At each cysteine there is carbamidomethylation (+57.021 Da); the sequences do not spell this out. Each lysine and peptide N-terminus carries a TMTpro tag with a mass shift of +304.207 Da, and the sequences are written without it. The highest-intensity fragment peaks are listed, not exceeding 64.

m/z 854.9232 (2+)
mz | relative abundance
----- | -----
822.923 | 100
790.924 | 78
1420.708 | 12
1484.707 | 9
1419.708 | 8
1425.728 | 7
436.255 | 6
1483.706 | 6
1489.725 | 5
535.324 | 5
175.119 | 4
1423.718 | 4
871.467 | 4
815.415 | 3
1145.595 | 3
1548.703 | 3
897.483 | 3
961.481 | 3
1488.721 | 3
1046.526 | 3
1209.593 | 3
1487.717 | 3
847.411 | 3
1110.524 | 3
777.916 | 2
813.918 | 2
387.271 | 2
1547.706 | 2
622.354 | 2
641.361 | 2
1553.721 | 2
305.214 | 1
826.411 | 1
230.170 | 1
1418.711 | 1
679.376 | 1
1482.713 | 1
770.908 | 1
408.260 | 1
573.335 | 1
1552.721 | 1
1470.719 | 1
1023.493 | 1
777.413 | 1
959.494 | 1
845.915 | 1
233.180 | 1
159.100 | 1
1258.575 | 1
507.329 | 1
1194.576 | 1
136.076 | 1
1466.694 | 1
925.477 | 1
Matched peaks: imm Y = 136.076, y1 = 175.119, cleaved tag = 305.214, y3 = 387.271, a1 = 408.260, b1 = 436.255, a2 = 507.329, b2 = 535.324, y5 = 573.335, b3 = 622.354, b4 = 679.376, precursor-CH4SO²⁺ = 822.923, b5 = 826.411, precursor-H2O²⁺ = 845.915, b6-CH4SO = 925.477, y9-CH4SO = 1023.493, y10-CH4SO = 1110.524, y11-CH4SO = 1209.593, b9-CH4SO = 1258.575, b11-CH4SO = 1470.719
Best hit: MVSGM[+15.9949]YM[+15.9949]GELVR
How sure: 0.90
Modified residues: oxidation on M5 and oxidation on M7 | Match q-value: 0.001 | From protein: Hexokinase-1 (Hk1, P17710) | Protein positions: 352-363 | Stretches of unproven order: Y6-M7, G8-E9, L10-V11

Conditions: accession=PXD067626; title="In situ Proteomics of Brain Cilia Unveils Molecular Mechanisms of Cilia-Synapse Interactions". Sample organism: Mus musculus. Conditions of this sample: extract: streptavidin-enriched biotinylated proteins; fraction: fraction 8. The protease used was trypsin. Fragmentation by HCD.